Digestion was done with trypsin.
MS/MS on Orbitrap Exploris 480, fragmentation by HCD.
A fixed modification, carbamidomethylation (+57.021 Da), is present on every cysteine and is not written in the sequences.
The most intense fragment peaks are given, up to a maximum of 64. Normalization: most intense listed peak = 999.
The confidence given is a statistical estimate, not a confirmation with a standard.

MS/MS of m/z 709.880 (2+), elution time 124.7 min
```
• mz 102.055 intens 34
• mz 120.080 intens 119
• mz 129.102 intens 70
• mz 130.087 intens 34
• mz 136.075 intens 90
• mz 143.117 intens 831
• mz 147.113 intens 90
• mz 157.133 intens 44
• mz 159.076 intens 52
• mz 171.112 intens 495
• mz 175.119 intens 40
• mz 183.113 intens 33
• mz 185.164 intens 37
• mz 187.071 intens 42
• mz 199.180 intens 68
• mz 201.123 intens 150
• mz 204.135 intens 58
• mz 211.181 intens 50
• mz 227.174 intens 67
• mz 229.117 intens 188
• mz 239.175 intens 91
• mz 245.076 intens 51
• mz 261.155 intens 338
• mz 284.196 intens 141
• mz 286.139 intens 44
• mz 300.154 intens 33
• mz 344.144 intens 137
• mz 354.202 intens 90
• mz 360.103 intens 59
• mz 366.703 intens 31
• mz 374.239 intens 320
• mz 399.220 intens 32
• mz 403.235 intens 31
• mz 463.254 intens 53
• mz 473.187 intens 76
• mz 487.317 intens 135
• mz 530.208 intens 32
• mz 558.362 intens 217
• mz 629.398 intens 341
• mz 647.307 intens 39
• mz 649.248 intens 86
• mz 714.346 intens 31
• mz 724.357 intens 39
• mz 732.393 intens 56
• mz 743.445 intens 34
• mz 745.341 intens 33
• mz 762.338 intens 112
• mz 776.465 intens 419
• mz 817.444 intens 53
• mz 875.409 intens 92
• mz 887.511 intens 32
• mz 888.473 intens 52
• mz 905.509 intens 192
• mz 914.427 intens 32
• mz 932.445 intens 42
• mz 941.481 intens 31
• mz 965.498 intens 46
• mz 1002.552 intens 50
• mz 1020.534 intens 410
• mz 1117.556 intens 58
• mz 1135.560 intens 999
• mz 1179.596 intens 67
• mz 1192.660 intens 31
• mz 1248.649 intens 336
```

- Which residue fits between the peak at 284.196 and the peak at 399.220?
  Observed 115.024, residue mass 115.027, matched to aspartate (D).

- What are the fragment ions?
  [(147.113, "y1"), (204.135, "y2"), (261.155, "y3"), (374.239, "y4"), (558.362, "y6"), (629.398, "y7"), (776.465, "y8"), (905.509, "y9"), (1020.534, "y10"), (1135.560, "y11"), (1248.649, "y12"), (171.112, "b2"), (284.196, "b3"), (399.220, "b4"), (129.102, "y1-H2O"), (130.087, "y1-NH3"), (888.473, "y9-NH3"), (1117.556, "y11-H2O"), (914.427, "b9-H2O"), (143.117, "a2"), (199.180, "internal-II-CO"), (201.123, "internal-ID-CO"), (227.174, "internal-II"), (229.117, "internal-ID"), (245.076, "internal-DE"), (344.144, "internal-IDD"), (360.103, "internal-DDE"), (403.235, "internal-FAAL"), (473.187, "internal-IDDE"), (102.055, "imm E"), (120.080, "imm F")]

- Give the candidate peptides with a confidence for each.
  GIIDDEFAALLGGK
Confidence: firm
Other possibilities: -

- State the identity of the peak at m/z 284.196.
  m/z 284.196 is b3: the first 3 residues (GII), charge 1+.

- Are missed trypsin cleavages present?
  Count: 0.